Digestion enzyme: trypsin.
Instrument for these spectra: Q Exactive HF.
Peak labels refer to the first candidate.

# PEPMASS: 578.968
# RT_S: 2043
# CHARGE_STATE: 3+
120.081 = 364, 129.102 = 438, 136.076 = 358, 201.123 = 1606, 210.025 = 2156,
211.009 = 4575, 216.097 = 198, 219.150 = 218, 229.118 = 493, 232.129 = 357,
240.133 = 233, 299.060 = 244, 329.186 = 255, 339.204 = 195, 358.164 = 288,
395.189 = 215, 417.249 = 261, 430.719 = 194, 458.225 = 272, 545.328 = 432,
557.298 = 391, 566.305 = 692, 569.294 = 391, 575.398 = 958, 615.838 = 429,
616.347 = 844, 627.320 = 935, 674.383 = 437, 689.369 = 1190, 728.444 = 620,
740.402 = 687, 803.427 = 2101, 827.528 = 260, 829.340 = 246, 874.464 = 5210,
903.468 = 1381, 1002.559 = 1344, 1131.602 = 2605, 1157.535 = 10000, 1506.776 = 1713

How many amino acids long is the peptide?
It contains 14 residues.

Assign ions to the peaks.
m/z 120.081: imm(F)
m/z 201.123: a2
m/z 229.118: b2
m/z 329.186: y5-NH3²⁺
m/z 358.164: b3
m/z 417.249: y3
m/z 458.225: b8-NH3²⁺
m/z 557.298: y9-H2O²⁺
m/z 566.305: y9²⁺
m/z 615.838: y10²⁺
m/z 674.383: y5
m/z 689.369: y11²⁺
m/z 803.427: y6
m/z 874.464: y7
m/z 1002.559: y8
m/z 1131.602: y9
m/z 1506.776: y12

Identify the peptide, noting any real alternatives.
DLEFVEKAEEKEIR
Confidence: 99%

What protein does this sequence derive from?
Obg-like ATPase 1 (CHLRE_02g083600v5, A8I882), residues 158 to 171.

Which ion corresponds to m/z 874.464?
m/z 874.464 is labelled y7, which refers to the last 7 residues (AEEKEIR), charge 1+.

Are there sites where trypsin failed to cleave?
Missed cleavages: 2; C-terminal to K7 and K11.